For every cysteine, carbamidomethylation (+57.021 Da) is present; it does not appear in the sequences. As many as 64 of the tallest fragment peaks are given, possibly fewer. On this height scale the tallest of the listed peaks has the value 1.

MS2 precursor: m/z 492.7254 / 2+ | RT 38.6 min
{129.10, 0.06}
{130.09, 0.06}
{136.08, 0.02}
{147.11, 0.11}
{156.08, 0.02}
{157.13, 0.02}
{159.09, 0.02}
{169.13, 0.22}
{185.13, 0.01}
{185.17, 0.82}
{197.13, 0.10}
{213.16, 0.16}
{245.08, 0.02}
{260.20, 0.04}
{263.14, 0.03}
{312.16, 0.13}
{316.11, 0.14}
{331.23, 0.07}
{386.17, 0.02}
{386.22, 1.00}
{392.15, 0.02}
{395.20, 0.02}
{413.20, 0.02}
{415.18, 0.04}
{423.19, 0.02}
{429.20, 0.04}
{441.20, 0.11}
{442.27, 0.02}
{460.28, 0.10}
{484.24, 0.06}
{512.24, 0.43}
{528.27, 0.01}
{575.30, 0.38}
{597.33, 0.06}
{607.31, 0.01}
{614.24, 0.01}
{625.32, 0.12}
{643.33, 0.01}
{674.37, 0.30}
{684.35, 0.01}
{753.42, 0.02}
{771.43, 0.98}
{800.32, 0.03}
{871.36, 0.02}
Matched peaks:
156.08	y(1)
614.24	y(5)
800.32	y(6)
871.36	y(7)
185.13	b(2)
157.13	a(2)
159.09	imm W
Candidate: IAWEEAEH (tentative)

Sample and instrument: The sample was taken from Moorella thermoacetica ATCC 39073. Recorded for this sample: strain: ATCC 39073. Enzyme: trypsin. Mass spectrometer Orbitrap Fusion Lumos, fragmentation HCD.